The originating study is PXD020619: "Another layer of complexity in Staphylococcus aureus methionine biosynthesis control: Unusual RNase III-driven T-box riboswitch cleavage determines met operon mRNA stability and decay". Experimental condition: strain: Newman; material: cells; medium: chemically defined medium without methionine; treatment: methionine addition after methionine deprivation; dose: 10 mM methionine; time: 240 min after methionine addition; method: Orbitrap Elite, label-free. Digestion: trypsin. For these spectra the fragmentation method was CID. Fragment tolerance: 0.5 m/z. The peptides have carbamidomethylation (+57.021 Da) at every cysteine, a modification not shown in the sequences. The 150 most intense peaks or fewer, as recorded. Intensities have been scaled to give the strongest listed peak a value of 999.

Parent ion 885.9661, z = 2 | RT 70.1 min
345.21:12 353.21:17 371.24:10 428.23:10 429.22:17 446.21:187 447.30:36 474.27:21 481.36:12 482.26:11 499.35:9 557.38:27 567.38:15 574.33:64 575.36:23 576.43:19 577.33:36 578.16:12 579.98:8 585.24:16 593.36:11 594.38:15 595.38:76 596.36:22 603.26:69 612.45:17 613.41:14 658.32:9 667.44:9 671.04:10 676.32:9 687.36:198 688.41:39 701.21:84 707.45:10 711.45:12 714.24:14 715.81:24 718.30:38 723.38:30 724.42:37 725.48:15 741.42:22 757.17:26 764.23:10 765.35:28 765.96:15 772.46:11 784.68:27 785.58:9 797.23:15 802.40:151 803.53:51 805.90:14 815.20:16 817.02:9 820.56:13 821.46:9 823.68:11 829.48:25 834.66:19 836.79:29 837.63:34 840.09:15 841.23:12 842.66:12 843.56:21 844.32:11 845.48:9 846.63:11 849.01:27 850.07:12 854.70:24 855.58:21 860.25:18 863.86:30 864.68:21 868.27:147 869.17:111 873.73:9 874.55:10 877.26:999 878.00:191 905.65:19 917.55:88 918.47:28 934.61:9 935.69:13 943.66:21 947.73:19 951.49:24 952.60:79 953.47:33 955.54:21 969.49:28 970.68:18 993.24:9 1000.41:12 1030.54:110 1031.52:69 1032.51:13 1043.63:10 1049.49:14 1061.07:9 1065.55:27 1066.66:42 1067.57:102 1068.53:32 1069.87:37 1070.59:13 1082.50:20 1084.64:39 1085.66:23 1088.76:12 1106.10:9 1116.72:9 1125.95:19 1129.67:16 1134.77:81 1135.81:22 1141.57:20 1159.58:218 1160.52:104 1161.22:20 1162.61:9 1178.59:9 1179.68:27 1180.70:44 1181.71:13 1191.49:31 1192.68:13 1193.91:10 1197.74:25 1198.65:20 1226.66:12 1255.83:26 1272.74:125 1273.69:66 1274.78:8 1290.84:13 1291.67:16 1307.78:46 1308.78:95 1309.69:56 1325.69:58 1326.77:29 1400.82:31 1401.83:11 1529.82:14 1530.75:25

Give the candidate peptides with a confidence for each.
1) QLEKIELDDIQPSSR - high, 99%

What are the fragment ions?
* 446.21 = y4
* 574.33 = y5
* 687.36 = y6
* 802.40 = y7
* 917.55 = y8
* 1030.54 = y9
* 1159.58 = y10
* 1272.74 = y11
* 1400.82 = y12
* 701.21 = y12 2+
* 741.42 = b6
* 969.49 = b8
* 1084.64 = b9
* 1197.74 = b10
* 1325.69 = b11
* 557.38 = y5-NH3
* 1141.57 = y10-H2O
* 595.38 = b5-NH3
* 723.38 = b6-H2O
* 724.42 = b6-NH3
* 951.49 = b8-H2O
* 952.60 = b8-NH3
* 1066.66 = b9-H2O
* 1067.57 = b9-NH3
* 1179.68 = b10-H2O
* 1180.70 = b10-NH3
* 1307.78 = b11-H2O
* 1308.78 = b11-NH3
* 877.26 = p-H2O 2+
* 447.30 = y4 isotope
* 575.36 = y5 isotope
* 596.36 = b5-NH3 isotope
* 688.41 = y6 isotope
* 725.48 = b6-NH3 isotope
* 803.53 = y7 isotope
* 918.47 = y8 isotope
* 953.47 = b8-NH3 isotope
* 970.68 = b8 isotope
* 1031.52 = y9 isotope
* 1068.53 = b9-NH3 isotope
* 1085.66 = b9 isotope
* 1160.52 = y10 isotope
* 1181.71 = b10-NH3 isotope
* 1198.65 = b10 isotope
* 1273.69 = y11 isotope
* 1309.69 = b11-NH3 isotope
* 1326.77 = b11 isotope
* 1401.83 = y12 isotope

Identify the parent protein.
ABC transporter ATP-binding protein (NWMN_1303, A0A0H3KCP0), residues 288 to 302.

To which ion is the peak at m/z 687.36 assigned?
m/z: 687.36 | Ion: y6 | Description: the last 6 residues (IQPSSR), charge 1+

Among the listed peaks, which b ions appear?
b6, b8, b9, b10 and b11.